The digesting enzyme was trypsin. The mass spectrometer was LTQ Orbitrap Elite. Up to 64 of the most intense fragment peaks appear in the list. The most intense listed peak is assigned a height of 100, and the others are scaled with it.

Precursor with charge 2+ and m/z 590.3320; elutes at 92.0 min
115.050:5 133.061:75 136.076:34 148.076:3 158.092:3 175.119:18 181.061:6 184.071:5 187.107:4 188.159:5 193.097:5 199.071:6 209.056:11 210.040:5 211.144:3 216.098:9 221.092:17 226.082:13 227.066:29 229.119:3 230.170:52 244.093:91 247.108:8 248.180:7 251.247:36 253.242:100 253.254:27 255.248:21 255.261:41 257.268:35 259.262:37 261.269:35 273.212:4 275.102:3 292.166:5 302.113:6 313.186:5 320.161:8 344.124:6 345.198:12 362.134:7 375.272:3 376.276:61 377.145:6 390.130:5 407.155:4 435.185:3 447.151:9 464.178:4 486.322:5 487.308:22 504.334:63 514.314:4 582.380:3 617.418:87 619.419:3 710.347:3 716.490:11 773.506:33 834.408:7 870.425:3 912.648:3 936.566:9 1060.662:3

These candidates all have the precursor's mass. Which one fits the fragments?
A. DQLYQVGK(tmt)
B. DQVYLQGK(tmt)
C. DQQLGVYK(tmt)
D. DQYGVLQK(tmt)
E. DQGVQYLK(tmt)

Answer: D
Counting the matched b and y ions gives 3 for A, 3 for B, 3 for C, 9 for D and 3 for E.

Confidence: 0.99
Labelled peaks:
- 136.076: imm(Y)
- 193.097: internal-YG-CO
- 216.098: a2
- 221.092: internal-YG
- 226.082: b2-H2O
- 227.066: b2-NH3
- 230.170: whole tag
- 244.093: b2
- 320.161: internal-YGV
- 376.276: y1
- 390.130: b3-NH3
- 407.155: b3
- 447.151: b4-NH3
- 464.178: b4
- 486.322: y2-H2O
- 487.308: y2-NH3
- 504.334: y2
- 617.418: y3
- 716.490: y4
- 773.506: y5
- 936.566: y6